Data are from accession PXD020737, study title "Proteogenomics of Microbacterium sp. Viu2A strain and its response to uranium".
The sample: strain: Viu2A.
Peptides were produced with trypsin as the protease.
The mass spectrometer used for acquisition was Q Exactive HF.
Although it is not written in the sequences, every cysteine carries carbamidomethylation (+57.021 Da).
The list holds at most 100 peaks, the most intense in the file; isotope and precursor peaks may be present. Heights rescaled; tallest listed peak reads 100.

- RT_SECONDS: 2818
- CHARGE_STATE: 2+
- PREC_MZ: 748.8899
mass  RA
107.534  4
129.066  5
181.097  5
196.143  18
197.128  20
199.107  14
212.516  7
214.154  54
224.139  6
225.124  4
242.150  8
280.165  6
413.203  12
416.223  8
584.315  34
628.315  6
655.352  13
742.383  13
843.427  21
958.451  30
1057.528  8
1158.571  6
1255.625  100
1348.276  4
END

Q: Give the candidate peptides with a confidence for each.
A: QIPTVDTSAPAPGSR
Reliability: firm, 99%

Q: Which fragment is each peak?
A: 181.10 = int(PT-H2O), 199.11 = int(PT), 214.15 = a2, 224.14 = b2-H2O, 225.12 = b2-NH3, 242.15 = b2, 413.20 = int(PTVD), 416.22 = y4, 584.32 = y6, 628.32 = y13^2, 655.35 = y7, 742.38 = y8, 843.43 = y9, 958.45 = y10, 1057.53 = y11, 1158.57 = y12, 1255.63 = y13

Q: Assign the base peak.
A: The identity of the m/z 1255.625 peak is y13: the last 13 residues (PTVDTSAPAPGSR), charge 1+.

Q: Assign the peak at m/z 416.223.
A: m/z 416.223, ion y4, the last 4 residues (PGSR), charge 1+.

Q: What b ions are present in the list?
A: b2.